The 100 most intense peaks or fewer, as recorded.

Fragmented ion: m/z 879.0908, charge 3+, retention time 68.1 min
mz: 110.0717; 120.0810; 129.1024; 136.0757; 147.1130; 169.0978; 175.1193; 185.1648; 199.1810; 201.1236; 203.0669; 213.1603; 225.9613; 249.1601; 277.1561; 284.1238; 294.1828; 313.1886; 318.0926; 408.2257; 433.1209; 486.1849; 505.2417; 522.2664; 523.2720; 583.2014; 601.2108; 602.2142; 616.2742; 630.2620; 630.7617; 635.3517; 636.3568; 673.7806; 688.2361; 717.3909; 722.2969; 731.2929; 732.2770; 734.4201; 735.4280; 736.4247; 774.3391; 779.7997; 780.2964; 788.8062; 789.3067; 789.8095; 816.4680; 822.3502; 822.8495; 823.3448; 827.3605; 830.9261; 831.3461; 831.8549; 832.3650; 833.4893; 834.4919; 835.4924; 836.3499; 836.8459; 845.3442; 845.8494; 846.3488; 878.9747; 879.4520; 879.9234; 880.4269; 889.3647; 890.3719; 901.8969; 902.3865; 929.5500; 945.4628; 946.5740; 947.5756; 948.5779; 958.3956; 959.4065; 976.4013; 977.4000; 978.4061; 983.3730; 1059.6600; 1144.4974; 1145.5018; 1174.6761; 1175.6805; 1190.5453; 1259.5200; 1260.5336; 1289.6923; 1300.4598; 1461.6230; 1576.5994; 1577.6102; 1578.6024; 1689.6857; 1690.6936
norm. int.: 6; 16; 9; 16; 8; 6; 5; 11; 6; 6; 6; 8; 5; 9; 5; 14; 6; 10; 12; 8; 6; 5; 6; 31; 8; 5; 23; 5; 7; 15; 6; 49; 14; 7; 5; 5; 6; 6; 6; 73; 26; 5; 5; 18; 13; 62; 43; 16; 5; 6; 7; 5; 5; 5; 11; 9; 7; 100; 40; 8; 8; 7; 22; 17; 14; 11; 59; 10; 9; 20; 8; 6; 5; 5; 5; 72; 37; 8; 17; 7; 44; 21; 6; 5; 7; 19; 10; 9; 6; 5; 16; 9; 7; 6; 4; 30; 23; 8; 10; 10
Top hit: IYSHDGTDSPADSDDIIVVLNNFK, probability 0.99
Mods: none; Chemical formula: C115H175N29O42; Theoretical neutral mass: 2634.2449 Da; Mass error: +2.1 ppm; Precursor neutral mass: 2634.251 Da; Order not shown by the fragments: I1-Y2, S3-D5, G6-T7, P10-A11
Peaks accounted for: 147.1130 -> y1, 294.1828 -> y2, 408.2257 -> y3, 522.2664 -> y4, 635.3517 -> y5, 734.4201 -> y6, 833.4893 -> y7, 946.5740 -> y8, 1059.6600 -> y9, 1174.6761 -> y10, 1289.6923 -> y11, 277.1561 -> b2, 616.2742 -> b5, 774.3391 -> b7, 889.3647 -> b8, 976.4013 -> b9, 1144.4974 -> b11, 1259.5200 -> b12, 630.2620 -> b12^2, 673.7806 -> b13^2, 731.2929 -> b14^2, 1576.5994 -> b15, 788.8062 -> b15^2, 1689.6857 -> b16, 845.3442 -> b16^2, 901.8969 -> b17^2, 129.1024 -> y1-H2O, 505.2417 -> y4-NH3, 717.3909 -> y6-NH3, 816.4680 -> y7-NH3, 929.5500 -> y8-NH3, 958.3956 -> b9-H2O, 722.2969 -> b14-H2O^2, 779.7997 -> b15-H2O^2, 836.3499 -> b16-H2O^2, 249.1601 -> a2, 169.0978 -> internal-PA, 185.1648 -> internal-IV-CO, 203.0669 -> internal-DS, 213.1603 -> internal-IV, 284.1238 -> internal-PAD, 318.0926 -> internal-DSD, 433.1209 -> internal-DSDD, 486.1849 -> internal-PADSD, 601.2108 -> internal-PADSDD, 110.0717 -> H immonium, 120.0810 -> F immonium, 136.0757 -> Y immonium, 523.2720 -> y4 M+1, 602.2142 -> internal-PADSDD M+1, 630.7617 -> b12^2 M+1, 636.3568 -> y5 M+1, 735.4280 -> y6 M+1, 736.4247 -> y6 M+2, 780.2964 -> b15-H2O^2 M+1, 789.3067 -> b15^2 M+1, 789.8095 -> b15^2 M+2, 834.4919 -> y7 M+1, 835.4924 -> y7 M+2, 836.8459 -> b16-H2O^2 M+1, 845.8494 -> b16^2 M+1, 846.3488 -> b16^2 M+2, 890.3719 -> b8 M+1, 947.5756 -> y8 M+1, 948.5779 -> y8 M+2, 959.4065 -> b9-H2O M+1, 977.4000 -> b9 M+1, 978.4061 -> b9 M+2, 1145.5018 -> b11 M+1, 1175.6805 -> y10 M+1, 1260.5336 -> b12 M+1, 1577.6102 -> b15 M+1, 1578.6024 -> b15 M+2, 1690.6936 -> b16 M+1

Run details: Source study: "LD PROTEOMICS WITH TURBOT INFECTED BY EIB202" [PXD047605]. Sample species: Scophthalmus maximus. Sample conditions: material: liver lipid droplets; time: 48 hours post-injection; treatment: PBS injection (control). Cleavage enzyme: trypsin. Spectra were acquired by HCD fragmentation; the instrument was Q Exactive HF.